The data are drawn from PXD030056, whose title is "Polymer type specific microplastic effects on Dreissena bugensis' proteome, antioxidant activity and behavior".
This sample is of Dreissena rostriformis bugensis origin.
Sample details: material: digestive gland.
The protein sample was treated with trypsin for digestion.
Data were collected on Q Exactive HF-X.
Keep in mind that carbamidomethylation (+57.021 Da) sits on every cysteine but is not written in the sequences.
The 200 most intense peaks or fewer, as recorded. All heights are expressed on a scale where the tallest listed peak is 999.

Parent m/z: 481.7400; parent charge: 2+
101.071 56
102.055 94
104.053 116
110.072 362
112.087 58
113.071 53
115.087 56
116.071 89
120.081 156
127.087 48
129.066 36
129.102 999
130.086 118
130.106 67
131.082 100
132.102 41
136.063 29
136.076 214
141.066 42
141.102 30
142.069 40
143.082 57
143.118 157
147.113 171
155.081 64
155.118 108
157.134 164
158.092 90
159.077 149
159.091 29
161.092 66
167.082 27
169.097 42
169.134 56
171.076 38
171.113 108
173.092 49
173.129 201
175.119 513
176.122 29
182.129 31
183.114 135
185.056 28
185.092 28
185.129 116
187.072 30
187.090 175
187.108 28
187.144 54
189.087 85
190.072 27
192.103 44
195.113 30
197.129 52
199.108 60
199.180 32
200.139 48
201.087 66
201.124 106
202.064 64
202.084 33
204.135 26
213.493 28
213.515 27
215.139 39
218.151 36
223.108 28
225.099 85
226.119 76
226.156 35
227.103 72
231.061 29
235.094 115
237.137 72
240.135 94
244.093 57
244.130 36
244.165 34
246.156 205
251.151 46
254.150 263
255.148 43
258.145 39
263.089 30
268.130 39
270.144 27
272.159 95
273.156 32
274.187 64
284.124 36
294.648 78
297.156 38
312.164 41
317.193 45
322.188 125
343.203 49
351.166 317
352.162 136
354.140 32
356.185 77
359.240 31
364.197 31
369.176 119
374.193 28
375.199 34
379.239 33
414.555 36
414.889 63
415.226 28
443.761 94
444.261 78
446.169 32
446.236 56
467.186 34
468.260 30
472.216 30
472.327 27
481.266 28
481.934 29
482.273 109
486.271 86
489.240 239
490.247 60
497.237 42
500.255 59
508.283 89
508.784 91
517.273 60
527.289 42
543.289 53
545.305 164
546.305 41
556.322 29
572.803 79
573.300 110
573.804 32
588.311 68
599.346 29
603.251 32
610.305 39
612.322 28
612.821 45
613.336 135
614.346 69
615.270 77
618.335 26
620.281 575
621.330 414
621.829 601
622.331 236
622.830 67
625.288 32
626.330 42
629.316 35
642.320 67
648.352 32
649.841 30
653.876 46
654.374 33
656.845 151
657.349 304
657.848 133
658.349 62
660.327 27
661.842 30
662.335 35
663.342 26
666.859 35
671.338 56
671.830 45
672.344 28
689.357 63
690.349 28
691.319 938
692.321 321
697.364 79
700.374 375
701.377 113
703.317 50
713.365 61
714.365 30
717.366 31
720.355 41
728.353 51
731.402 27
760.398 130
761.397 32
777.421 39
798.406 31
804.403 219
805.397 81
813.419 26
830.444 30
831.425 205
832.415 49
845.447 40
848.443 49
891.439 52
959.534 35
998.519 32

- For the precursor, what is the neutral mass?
  (m/z − 1.00728) × 2 = 961.465 Da.

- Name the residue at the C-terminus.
  R, arginine.

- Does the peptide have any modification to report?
  No, none to report.

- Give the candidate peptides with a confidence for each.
  ASLAMNEAR
Conf.: 99%

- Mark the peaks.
  y6 691.319, y5 620.281, y1 175.119, y6 13C 692.321, b3-H2O 254.150, y4 489.240, y7 804.403, y2 246.156, b2 159.077, imm M 104.053, a2 131.082, b3 272.159, imm E 102.055, y1-NH3 158.092, y4 13C 490.247, imm R-NH3 112.087, y8 891.439, b4 343.203, b2-H2O 141.066, y3 375.199, a3 244.165, internal-AMNE 446.169, y5-NH3 603.251, y4-NH3 472.216, y1 13C 176.122

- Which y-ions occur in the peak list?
  y1, y2, y3, y4, y5, y6, y7 and y8.

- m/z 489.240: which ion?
  m/z 489.240 = y4; the last 4 residues (NEAR), charge 1+.